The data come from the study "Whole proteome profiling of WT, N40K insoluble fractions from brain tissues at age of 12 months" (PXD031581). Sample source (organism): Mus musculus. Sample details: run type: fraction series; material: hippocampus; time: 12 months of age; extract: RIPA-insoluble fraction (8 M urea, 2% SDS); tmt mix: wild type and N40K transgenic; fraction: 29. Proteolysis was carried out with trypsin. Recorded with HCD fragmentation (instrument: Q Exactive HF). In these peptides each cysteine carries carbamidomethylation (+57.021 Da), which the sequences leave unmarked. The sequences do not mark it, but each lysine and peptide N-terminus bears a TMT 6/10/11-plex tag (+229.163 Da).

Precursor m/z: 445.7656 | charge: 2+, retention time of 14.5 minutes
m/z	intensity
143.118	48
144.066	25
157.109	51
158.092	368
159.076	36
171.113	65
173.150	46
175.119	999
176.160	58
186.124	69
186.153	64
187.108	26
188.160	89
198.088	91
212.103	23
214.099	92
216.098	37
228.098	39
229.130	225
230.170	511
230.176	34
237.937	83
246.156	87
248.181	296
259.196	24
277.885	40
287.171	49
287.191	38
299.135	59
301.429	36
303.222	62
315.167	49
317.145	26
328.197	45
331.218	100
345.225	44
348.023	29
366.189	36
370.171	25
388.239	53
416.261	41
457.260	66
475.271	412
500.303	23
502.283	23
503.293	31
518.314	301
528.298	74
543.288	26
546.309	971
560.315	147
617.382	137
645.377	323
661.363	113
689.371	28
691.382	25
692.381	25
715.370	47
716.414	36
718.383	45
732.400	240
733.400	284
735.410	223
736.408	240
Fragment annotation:
175.119 → y1+ +R
246.156 → y2+ +A
345.225 → y3+ +V
416.261 → y4+ +A
503.293 → y5+ +S
560.315 → y6+ +G
331.218 → b1+ +T
388.239 → b2+ +G
475.271 → b3+ +S
546.309 → b4+ +A
645.377 → b5+ +V
716.414 → b6+ +A
157.109 → y1-H2O+
158.092 → y1-NH3+
229.130 → y2-NH3+
328.197 → y3-NH3+
543.288 → y6-NH3+
457.260 → b3-H2O+
528.298 → b4-H2O+
303.222 → a1+
518.314 → a4+
617.382 → a5+
143.118 → int(AV-CO)
159.076 → int(SA)
171.113 → int(AV)
198.088 → int(GSA-H2O)
216.098 → int(GSA)
315.167 → int(GSAV)
230.170 → tag ion
Peptide candidates:
#1 TGSAVAR, probability 0.99
Mods: only the fixed ones | Formula: C34[13C]4H68N11[15N]O12 | Calculated mass: 889.5184 Da | Mass error: -2.0 ppm | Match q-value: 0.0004 | Precursor neutral mass: 889.517 Da